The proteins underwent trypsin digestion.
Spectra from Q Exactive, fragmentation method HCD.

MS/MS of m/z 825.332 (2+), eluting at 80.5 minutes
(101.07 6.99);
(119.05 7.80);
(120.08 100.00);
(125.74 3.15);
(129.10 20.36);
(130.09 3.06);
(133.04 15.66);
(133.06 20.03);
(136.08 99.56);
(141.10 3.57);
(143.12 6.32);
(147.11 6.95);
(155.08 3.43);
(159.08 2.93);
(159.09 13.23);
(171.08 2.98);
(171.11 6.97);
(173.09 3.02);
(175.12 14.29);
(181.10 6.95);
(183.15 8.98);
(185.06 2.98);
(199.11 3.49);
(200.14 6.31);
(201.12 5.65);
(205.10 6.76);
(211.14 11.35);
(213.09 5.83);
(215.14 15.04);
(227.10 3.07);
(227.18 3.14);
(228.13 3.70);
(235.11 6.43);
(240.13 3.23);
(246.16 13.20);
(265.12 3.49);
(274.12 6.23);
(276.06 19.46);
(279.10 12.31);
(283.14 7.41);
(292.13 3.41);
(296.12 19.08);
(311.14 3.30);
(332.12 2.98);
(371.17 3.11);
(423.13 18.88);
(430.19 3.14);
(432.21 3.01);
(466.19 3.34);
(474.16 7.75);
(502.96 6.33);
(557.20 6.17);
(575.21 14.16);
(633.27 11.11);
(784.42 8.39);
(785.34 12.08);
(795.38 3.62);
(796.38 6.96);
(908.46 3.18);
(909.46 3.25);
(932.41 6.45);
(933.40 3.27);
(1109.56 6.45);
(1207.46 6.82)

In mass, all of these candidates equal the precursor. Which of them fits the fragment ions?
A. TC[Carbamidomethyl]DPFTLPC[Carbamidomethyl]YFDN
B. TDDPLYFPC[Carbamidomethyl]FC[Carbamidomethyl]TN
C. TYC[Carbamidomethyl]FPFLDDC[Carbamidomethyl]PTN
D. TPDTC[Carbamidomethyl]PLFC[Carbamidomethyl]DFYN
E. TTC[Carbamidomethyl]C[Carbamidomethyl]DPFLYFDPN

Option D. Totals of matched b and y ions: 3 for A, 1 for B, 2 for C, 7 for D and 1 for E.

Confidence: 98%
Matched peaks:
immonium F	120.08
immonium C(cam)	133.04
y1+	133.06
immonium Y	136.08
a2+	171.11
b2-H2O+	181.10
PL-CO internal	183.15
b2+	199.11
PL internal	211.14
PD internal	213.09
C[Carbamidomethyl]D internal	276.06
y2-NH3+	279.10
FY-CO internal	283.14
y2+	296.12
FY internal	311.14
C[Carbamidomethyl]PL internal	371.17
FC[Carbamidomethyl]D internal	423.13
PDTC[Carbamidomethyl] internal	474.16
b5-H2O+	557.20
b5+	575.21
PLFC[Carbamidomethyl]D internal	633.27
b7+	785.34
b8+	932.41
b10+	1207.46